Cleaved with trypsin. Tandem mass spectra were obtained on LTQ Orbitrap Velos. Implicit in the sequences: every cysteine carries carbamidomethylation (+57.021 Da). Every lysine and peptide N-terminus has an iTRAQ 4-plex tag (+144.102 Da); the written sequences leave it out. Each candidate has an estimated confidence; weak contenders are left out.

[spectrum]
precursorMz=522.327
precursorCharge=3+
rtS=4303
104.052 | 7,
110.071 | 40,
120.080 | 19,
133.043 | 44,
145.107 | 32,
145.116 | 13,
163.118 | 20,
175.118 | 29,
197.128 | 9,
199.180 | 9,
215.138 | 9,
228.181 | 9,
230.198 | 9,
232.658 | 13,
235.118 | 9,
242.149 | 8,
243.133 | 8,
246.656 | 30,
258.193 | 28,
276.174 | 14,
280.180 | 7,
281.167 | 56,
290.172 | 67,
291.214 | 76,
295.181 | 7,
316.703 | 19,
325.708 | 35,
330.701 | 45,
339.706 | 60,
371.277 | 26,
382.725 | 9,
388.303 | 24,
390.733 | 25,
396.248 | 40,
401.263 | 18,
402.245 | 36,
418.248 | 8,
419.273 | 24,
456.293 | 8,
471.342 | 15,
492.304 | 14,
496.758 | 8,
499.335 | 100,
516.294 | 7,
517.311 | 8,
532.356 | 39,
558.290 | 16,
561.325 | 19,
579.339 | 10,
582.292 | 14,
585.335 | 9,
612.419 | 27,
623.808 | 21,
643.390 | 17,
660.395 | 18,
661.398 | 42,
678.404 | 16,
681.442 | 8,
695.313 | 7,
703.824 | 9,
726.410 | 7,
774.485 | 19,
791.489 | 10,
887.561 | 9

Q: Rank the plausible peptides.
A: LPHSVLLEIQK
P(correct): 99%
Alternative assignments: none

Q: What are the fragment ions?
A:
imm H	110.071
intact tag	145.107
internal-LE-CO	215.138
a1+	230.198
internal-PH	235.118
internal-IQ	242.149
internal-LE	243.133
b3++	246.656
b1+	258.193
b4-H2O++	281.167
b4++	290.172
y1+	291.214
b5-H2O++	330.701
b5++	339.706
b6++	396.248
y2-H2O+	401.263
y2-NH3+	402.245
y2+	419.273
b3+	492.304
b8++	517.311
y3+	532.356
b4-H2O+	561.325
b4+	579.339
y4-H2O+	643.390
b5-H2O+	660.395
y4+	661.398
b5+	678.404
y5+	774.485
b6+	791.489
y6+	887.561

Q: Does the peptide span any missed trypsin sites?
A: Missed sites: 0.

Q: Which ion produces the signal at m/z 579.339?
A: mz=579.339; ion=b4+; description=the first 4 residues (LPHS), charge 1+

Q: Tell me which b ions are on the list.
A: b1, b3, b4, b5, b6 and b8.

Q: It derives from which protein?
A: Phosphoserine aminotransferase (PSAT1, Q9Y617), residues 17 to 27.